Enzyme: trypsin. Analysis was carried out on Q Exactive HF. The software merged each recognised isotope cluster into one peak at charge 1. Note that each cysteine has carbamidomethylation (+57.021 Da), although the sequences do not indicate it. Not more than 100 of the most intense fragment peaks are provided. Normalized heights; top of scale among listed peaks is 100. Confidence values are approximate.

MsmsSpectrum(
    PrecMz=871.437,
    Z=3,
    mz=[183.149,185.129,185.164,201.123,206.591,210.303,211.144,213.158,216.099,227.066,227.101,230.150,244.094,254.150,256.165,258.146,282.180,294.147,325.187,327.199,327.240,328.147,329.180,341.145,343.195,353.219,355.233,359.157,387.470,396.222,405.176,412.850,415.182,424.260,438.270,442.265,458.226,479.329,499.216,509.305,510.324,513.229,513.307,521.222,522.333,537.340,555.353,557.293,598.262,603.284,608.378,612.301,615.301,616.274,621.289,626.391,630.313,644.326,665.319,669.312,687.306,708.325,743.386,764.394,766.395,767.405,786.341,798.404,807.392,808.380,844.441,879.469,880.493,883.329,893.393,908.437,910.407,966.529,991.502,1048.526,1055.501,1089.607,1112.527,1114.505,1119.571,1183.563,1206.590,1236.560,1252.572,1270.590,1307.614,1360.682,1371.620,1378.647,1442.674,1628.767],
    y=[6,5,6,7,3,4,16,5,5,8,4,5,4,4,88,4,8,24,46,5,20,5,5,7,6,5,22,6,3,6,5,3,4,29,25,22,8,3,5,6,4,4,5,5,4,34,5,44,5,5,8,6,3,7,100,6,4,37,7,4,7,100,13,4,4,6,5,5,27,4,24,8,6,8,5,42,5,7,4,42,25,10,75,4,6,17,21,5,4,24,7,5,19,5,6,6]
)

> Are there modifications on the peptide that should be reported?
Yes, the peptide carries oxidation on M25.

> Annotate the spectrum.
294.147 is y2; 621.289 is y5; 708.325 is y6; 807.392 is y7; 908.437 is y8; 1055.501 is y9; 1112.527 is y10; 1183.563 is y11; 1270.590 is y12; 1371.620 is y13; 1442.674 is y14; 1628.767 is y15; 256.165 is b3; 355.233 is b4; 442.265 is b5; 555.353 is b6; 626.391 is b7; 230.150 is y2-CH4SO; 405.176 is y3-H2O; 557.293 is y5-CH4SO; 603.284 is y5-H2O; 644.326 is y6-CH4SO; 743.386 is y7-CH4SO; 844.441 is y8-CH4SO; 991.502 is y9-CH4SO; 1048.526 is y10-CH4SO; 1119.571 is y11-CH4SO; 1206.590 is y12-CH4SO; 1252.572 is y12-H2O; 424.260 is b5-H2O; 537.340 is b6-H2O; 608.378 is b7-H2O; 966.529 is b11-H2O; 327.240 is a4; 185.129 is int AI; 185.164 is int IV-CO; 201.123 is int SI; 213.158 is int IV; 216.099 is int SAG; 244.094 is int AGD; 328.147 is int PTE; 329.180 is int SIAG; 359.157 is int GDSV; 415.182 is int SPTE

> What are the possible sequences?
1. AAIVSIAGDSVWATSAGFTVSPTEM(ox)K (near certain, 99%)

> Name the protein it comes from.
Profilin (BJF96_g202, A0A444S5Q3), residues 20 to 45.